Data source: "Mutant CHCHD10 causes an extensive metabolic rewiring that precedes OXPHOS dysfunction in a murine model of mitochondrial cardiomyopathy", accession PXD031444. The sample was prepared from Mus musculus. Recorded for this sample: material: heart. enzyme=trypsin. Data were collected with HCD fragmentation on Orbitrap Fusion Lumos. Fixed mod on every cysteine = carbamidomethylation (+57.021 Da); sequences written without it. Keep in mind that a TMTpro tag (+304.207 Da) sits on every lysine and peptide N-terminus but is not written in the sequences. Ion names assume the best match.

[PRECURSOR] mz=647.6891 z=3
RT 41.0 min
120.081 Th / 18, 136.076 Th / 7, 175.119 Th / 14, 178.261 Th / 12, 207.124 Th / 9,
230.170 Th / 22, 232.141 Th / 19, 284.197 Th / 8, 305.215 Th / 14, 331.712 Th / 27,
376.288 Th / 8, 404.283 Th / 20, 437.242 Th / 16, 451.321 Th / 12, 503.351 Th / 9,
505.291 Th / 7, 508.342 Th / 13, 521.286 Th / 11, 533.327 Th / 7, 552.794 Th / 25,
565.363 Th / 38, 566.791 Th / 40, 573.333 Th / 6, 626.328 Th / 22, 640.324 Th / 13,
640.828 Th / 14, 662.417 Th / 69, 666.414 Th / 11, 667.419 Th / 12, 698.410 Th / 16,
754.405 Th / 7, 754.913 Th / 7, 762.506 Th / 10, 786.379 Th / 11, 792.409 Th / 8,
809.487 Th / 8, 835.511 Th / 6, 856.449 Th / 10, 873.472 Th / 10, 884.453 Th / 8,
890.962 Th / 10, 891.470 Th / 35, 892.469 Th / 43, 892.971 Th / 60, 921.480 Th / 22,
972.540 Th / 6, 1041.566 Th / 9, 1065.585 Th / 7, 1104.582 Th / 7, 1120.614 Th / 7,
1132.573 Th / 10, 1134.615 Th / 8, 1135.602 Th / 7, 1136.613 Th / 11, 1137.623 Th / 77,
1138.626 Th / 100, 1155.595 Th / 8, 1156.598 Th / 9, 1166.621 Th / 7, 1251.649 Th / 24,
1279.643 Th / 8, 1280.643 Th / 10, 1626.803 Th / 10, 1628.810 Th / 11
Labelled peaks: {"y1": 451.321, "y2": 508.342, "y3": 565.363, "y4": 662.417, "y4(2+)": 331.712, "y5": 809.487, "b5": 873.472, "b5(2+)": 437.242, "b6": 972.540, "b7": 1132.573, "b7(2+)": 566.791, "b8": 1279.643, "b8(2+)": 640.324, "b2-NH3": 573.333, "b5-NH3": 856.449, "a7": 1104.582, "a8": 1251.649, "immonium F": 120.081, "cleaved tag": 305.215, "b8(2+) M+1": 640.828, "b8 M+1": 1280.643}
Possible sequences:
- REPGEVCFPGGK | confident, 99%
Modifications: only the fixed ones; Formula: C73[13C]14H139N19[15N]4O24S; Monoisotopic mass: 1940.0435 Da; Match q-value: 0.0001; Protein match: Peroxisomal coenzyme A diphosphatase NUDT7 (Nudt7, Q99P30); Position in protein: 66-77; Organism: Mus musculus; Observed mass: 1940.045 Da